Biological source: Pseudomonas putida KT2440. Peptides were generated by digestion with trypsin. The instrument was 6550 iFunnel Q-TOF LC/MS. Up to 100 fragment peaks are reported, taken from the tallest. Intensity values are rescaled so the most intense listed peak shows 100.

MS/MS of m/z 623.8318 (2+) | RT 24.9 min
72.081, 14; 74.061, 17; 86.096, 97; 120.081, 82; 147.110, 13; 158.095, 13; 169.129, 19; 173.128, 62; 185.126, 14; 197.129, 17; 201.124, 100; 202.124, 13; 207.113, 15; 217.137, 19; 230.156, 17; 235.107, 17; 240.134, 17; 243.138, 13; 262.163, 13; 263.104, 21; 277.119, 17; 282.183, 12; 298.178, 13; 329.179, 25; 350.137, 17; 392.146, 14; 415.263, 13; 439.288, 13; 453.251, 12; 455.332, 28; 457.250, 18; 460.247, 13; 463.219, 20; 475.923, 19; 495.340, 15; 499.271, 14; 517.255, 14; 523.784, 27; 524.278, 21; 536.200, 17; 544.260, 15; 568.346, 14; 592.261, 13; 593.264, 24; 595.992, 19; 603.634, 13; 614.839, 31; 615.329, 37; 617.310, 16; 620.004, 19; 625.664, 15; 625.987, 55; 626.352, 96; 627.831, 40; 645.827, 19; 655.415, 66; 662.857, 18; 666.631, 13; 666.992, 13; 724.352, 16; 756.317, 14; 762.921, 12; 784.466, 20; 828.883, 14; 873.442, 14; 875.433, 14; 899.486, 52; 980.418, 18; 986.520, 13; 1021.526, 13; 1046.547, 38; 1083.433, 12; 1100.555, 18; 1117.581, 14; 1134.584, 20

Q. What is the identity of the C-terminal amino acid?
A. Lysine [K].

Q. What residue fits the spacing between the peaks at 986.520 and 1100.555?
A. Between the peaks lies a gap of 114.035, matching asparagine (N), for which the residue mass is 114.043.

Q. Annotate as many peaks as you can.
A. {"y6": 655.415, "y7": 784.466, "y8": 899.486, "y9": 1046.547, "y9^2+": 523.784, "b2": 201.124, "b4": 463.219, "b5": 592.261, "b8": 873.442, "b9": 986.520, "b10": 1100.555, "a2": 173.128, "precursor-H2O^2+": 614.839, "precursor-NH3^2+": 615.329, "int PAL": 282.183, "int SFD": 350.137, "int FDE": 392.146, "Imm-L/I": 86.096, "Imm-F": 120.081}

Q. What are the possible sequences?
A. LSFDEPALLNK
Certainty: 99%
Not ruled out: nothing close